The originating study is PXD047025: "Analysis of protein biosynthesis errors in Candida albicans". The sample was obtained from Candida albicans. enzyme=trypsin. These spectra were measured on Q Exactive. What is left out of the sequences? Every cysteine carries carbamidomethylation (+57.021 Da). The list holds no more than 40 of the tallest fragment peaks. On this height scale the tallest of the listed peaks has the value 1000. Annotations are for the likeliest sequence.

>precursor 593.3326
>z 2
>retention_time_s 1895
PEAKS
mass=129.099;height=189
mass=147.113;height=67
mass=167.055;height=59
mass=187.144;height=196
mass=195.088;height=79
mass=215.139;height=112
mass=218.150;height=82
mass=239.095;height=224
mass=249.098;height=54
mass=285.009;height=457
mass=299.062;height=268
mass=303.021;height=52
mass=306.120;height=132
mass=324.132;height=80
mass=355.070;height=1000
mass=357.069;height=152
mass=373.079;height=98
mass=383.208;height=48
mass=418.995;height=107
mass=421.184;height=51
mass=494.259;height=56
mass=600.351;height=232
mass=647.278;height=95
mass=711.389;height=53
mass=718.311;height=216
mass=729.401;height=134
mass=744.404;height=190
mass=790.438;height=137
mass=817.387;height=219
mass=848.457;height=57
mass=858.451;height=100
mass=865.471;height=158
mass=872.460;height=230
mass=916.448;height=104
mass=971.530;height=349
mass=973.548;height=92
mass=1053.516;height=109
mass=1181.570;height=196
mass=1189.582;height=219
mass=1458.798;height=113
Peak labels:
- 971.530: y8
- 872.460: y7
- 187.144: a2
- 744.404: y6
- 215.139: b2
Top candidate: TIVQENNVLR
Match probability: 0.90
Modified residues: none; Mass error: -0.6 ppm; Explained intensity: 16%; From protein: Type 1 phosphatases regulator YPI2 (YPI2, Q59ZU1); Organism: Candida albicans; Order not shown by the fragments: T1-I2, E5-R10
Further peaks fit a co-eluting peptide: HGEPPEAVVHQPWVAK/3 at m/z 594.31, with y1 147.113, b2 195.088, y2 218.150, b3 324.132, b4 421.184, y5 600.351, b6 647.278, b7 718.311, b8 817.387, y7 865.471, b9 916.448, b10 1053.516, b11 1181.570